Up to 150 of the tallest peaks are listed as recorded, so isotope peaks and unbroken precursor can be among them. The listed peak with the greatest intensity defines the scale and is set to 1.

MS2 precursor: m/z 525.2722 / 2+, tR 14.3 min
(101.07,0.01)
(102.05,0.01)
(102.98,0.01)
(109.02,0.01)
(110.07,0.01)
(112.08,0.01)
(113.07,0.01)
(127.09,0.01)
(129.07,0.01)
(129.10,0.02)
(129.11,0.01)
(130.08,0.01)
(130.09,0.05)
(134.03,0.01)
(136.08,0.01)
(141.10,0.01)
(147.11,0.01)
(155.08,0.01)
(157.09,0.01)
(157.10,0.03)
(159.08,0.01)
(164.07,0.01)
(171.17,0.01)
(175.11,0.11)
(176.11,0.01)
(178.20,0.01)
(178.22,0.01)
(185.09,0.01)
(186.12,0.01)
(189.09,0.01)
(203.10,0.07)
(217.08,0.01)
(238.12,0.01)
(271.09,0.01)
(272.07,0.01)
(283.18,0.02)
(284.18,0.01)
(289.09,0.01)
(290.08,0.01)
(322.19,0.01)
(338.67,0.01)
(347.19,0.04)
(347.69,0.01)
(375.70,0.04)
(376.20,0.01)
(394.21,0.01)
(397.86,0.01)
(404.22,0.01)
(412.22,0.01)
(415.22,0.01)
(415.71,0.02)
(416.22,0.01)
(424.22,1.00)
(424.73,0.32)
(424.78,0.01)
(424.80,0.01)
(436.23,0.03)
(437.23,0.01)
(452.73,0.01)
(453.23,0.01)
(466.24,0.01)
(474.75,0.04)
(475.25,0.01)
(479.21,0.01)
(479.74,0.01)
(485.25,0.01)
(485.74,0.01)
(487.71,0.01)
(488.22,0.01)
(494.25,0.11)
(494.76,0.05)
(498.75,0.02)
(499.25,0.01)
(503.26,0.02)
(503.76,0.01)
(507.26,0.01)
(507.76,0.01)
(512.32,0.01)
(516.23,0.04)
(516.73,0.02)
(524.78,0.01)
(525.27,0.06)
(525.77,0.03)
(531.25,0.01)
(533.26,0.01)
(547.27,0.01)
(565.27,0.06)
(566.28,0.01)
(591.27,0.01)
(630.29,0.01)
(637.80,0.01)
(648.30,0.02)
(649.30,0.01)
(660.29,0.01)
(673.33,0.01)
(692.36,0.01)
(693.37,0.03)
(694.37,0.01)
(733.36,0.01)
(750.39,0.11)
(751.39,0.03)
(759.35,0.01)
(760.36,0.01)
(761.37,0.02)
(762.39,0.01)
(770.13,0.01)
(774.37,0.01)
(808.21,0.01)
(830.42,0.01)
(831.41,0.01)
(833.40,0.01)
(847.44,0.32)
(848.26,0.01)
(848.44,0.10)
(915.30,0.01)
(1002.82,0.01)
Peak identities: y2 +FR 322.19 | y3 +N 436.23 | y4 +E 565.27 | y5 +K 693.37 | y5²⁺ 347.19 | y6 +G 750.39 | y6²⁺ 375.70 | y7 +P 847.44 | y7²⁺ 424.22 | y8²⁺ +T 474.75 | b2 +TT 203.10 | y4-H2O 547.27 | y5-NH3²⁺ 338.67 | y6-NH3 733.36 | y7-NH3 830.42 | y7-H2O²⁺ 415.22 | y7-NH3²⁺ 415.71 | b2-H2O 185.09 | a2 175.11 | parent²⁺ 525.27 | int(PG-CO) 127.09 | int(PG) 155.08 | int(GK) 186.12 | int(PGK) 283.18 | int(PGKE) 412.22 | int(PGKENF) 673.33 | immonium E 102.05 | immonium R 129.11 | a2 M+1 176.11 | y5²⁺ M+1 347.69 | y6²⁺ M+1 376.20 | y7-NH3²⁺ M+1 416.22 | y7²⁺ M+1 424.73 | y3 M+1 437.23 | y8²⁺ M+1 475.25 | y4 M+1 566.28 | y5 M+1 694.37 | y6 M+1 751.39 | y7-NH3 M+1 831.41 | y7 M+1 848.44
Proposed peptides: {"TTPGKENFR": "confident"}
Modified residues: none
Elemental formula: C45H72N14O15
Measured neutral mass: 1048.530 Da
Order not shown by the fragments: F8-R9

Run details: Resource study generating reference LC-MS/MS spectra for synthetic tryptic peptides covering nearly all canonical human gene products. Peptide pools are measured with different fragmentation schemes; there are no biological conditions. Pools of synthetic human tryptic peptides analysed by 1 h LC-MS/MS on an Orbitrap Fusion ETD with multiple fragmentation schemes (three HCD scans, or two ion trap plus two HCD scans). Recorded for this sample: run type: standard. Ion dissociation was performed by HCD. No biological sample was used; the peptides were synthesised.